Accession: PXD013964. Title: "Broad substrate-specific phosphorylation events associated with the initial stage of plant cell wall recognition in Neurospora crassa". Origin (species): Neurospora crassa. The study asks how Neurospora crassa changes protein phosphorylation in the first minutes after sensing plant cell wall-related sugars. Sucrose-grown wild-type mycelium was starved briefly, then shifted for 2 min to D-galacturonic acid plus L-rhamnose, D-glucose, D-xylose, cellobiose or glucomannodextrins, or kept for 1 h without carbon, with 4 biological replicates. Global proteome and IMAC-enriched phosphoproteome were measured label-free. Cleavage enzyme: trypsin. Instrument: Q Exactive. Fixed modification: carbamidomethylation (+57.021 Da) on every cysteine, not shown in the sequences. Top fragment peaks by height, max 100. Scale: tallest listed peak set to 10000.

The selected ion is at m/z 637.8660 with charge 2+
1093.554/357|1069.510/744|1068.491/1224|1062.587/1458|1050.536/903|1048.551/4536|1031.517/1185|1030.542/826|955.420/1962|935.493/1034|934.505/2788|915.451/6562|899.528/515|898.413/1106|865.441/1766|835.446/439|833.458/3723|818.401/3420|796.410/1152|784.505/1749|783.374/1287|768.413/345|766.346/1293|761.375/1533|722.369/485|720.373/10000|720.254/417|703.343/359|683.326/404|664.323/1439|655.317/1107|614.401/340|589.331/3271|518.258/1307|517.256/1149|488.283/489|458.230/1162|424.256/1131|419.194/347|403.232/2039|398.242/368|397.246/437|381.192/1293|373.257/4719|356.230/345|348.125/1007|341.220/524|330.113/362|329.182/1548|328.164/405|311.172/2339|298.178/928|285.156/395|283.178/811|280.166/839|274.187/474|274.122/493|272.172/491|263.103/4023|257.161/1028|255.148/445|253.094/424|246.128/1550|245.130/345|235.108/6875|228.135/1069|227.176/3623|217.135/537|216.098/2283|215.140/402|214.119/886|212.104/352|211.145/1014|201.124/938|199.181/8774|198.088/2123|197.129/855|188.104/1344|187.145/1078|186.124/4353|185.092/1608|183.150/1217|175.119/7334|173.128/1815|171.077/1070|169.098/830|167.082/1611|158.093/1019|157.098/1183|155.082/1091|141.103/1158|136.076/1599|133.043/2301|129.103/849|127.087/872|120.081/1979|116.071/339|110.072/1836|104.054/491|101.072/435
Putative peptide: LLNTIMTDVVR - strong
Formula: C55H99N15O17S
Monoisotopic mass: 1273.7064 Da
Matched intensity: 39%
Bond coverage: 9 of 10
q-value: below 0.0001
Neutral mass: 1273.717 Da
Stretches of unproven order: none
Annotated peaks: {"104.054": "immonium M", "158.093": "y1-NH3", "175.119": "y1", "199.181": "a2", "227.176": "b2", "257.161": "y2-NH3", "274.187": "y2", "311.172": "internal LNT-H2O", "329.182": "internal LNT", "330.113": "internal MTD-H2O", "341.220": "b3", "348.125": "internal MTD", "356.230": "y3-NH3", "373.257": "y3", "424.256": "b4-H2O", "488.283": "y4", "589.331": "y5", "703.343": "y6-NH3", "720.373": "y6", "833.458": "y7", "934.505": "y8", "1030.542": "y9-H2O", "1031.517": "y9-NH3", "1048.551": "y9"}